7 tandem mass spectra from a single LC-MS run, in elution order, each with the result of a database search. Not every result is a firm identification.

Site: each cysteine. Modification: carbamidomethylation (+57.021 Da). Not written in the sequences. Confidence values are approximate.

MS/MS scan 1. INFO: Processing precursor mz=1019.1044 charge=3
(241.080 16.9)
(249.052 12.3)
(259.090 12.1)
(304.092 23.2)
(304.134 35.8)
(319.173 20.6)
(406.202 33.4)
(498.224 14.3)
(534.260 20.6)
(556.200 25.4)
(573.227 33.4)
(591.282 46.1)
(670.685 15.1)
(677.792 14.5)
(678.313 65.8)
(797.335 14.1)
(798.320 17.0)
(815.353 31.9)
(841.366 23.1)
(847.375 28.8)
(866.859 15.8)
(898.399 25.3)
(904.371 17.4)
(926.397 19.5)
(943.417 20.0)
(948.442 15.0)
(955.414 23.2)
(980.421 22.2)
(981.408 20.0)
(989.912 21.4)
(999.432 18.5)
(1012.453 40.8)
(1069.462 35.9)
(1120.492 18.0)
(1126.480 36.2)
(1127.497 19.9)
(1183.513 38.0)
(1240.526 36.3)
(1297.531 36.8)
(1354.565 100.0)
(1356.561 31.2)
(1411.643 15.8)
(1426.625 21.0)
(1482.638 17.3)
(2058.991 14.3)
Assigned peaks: nothing assigned
ID: unknown

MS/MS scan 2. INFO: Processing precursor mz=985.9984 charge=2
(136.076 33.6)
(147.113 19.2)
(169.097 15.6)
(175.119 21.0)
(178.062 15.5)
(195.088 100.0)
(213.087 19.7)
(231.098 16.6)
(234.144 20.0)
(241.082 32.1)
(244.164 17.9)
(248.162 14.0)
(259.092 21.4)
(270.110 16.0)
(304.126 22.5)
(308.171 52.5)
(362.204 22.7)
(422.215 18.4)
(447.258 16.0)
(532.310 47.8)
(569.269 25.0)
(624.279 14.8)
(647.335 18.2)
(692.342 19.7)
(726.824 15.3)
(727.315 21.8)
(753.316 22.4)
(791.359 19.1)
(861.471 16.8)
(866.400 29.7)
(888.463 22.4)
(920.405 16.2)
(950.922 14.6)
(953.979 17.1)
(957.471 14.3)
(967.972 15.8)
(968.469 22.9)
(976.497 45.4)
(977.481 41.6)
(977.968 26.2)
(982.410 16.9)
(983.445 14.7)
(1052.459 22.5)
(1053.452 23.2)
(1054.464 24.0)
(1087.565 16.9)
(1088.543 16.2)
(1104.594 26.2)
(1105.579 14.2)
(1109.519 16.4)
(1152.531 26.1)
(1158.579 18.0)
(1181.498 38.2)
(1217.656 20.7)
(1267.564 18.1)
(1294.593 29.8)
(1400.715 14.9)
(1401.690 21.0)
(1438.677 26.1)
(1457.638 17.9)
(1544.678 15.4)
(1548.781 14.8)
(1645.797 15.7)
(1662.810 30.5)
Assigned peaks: nothing assigned
ID: not identified

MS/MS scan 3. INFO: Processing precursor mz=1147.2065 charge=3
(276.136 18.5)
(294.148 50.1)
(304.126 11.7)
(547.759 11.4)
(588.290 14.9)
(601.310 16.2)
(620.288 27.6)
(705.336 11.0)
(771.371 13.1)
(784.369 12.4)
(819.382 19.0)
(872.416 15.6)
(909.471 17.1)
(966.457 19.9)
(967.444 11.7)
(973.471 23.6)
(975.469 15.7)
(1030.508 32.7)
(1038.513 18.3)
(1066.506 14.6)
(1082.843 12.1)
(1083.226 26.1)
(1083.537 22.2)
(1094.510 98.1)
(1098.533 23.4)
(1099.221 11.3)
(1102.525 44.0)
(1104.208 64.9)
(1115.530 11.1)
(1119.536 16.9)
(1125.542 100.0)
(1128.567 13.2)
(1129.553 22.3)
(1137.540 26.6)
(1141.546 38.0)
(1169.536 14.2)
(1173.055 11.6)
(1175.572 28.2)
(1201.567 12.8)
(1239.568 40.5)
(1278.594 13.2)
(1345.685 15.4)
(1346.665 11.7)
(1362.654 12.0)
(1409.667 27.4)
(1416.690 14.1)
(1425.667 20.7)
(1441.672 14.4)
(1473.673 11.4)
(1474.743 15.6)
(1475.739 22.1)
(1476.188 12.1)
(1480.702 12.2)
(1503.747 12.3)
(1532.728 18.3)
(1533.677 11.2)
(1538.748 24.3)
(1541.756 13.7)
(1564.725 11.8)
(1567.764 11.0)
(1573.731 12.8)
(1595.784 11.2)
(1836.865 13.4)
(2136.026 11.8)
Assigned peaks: nothing assigned
ID: not identified

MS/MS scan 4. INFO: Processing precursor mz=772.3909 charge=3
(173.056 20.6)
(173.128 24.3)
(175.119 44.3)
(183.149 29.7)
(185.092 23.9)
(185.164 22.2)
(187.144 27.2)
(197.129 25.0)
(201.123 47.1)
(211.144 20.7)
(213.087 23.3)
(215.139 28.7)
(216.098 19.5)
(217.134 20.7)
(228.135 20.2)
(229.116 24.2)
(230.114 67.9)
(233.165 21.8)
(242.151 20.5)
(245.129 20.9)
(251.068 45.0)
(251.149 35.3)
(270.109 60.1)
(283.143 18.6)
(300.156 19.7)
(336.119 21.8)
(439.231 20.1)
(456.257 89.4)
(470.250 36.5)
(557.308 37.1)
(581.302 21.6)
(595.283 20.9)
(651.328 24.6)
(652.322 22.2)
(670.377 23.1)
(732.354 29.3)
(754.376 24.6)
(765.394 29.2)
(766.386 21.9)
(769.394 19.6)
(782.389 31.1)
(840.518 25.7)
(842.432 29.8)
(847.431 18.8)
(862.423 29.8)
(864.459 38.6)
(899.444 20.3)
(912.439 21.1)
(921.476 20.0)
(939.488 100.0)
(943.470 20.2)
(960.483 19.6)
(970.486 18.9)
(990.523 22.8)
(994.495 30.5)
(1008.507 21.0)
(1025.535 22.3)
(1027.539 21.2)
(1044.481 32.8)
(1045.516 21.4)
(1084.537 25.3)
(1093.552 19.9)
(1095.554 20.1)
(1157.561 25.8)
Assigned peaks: 175.119 is y1, 456.257 is y4, 557.308 is y5, 300.156 is b3, 439.231 is y4-NH3, 754.376 is y7-NH3
ID: AIDAVGLSSSATSDGVLVDTSPPR
Chance of being right: 40%

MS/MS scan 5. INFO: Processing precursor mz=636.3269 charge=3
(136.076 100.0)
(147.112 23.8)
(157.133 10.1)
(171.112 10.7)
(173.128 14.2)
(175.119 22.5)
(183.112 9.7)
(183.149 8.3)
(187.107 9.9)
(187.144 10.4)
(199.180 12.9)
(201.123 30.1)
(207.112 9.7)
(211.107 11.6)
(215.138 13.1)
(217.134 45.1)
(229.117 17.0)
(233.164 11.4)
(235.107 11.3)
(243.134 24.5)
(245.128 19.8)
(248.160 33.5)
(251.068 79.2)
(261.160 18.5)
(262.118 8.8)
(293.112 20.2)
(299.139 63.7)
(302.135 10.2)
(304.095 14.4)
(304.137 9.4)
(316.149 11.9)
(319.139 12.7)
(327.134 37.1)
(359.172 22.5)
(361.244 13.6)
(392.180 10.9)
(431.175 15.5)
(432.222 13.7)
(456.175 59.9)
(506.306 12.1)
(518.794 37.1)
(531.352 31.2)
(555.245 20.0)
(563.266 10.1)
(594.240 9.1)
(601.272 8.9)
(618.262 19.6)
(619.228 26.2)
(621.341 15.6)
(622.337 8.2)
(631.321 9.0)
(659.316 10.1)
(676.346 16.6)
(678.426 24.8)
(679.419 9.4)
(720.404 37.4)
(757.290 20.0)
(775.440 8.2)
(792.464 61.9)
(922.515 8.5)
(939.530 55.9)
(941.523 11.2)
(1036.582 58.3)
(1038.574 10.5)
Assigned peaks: nothing assigned
ID: none found

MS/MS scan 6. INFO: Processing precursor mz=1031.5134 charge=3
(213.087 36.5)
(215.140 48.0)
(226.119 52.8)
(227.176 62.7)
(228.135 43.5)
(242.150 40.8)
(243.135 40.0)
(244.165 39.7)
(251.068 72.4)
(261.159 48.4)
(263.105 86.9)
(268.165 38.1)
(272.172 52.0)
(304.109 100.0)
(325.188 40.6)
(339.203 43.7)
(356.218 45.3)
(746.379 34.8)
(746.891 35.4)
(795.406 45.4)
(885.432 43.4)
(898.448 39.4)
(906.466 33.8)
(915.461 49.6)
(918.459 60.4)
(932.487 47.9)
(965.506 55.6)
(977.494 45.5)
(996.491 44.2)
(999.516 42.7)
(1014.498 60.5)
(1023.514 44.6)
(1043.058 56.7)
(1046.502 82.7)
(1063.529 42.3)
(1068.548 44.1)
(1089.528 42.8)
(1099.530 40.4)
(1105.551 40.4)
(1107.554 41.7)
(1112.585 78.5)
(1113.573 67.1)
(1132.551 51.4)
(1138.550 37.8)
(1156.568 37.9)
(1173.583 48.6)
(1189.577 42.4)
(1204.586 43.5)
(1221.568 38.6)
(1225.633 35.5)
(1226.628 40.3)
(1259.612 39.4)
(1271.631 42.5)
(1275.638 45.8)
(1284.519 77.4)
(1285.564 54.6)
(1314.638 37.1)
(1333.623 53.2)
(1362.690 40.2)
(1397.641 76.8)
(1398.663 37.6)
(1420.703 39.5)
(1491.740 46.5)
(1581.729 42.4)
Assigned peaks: nothing assigned
ID: not identified

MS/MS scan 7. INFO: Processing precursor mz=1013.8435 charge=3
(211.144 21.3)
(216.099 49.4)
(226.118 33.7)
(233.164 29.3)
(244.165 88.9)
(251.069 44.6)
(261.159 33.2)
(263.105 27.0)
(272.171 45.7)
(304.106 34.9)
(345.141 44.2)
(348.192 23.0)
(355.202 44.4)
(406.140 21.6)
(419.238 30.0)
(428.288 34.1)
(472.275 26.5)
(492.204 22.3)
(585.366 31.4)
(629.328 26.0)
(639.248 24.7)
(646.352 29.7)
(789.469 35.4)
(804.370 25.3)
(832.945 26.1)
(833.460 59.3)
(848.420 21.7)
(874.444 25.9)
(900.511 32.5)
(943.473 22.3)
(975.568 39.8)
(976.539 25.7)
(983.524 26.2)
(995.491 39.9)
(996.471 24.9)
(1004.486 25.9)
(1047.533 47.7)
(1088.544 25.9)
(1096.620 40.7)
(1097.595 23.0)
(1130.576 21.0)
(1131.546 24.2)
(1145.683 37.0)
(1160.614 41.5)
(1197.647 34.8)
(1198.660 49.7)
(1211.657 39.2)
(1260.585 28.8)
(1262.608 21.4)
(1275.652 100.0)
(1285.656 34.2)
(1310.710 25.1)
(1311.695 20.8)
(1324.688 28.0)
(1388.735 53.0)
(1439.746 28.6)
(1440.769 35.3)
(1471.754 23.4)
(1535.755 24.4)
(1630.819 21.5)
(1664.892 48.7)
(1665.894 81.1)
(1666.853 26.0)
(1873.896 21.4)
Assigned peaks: nothing assigned
ID: none found

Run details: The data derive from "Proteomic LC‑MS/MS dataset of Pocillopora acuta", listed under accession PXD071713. The specimen is from Pocillopora acuta. Conditions of this sample: material: whole larvae (pool of 10); time: planula larva. Protease: trypsin. The fragmentation method was HCD, and the measurements were made on Q Exactive HF.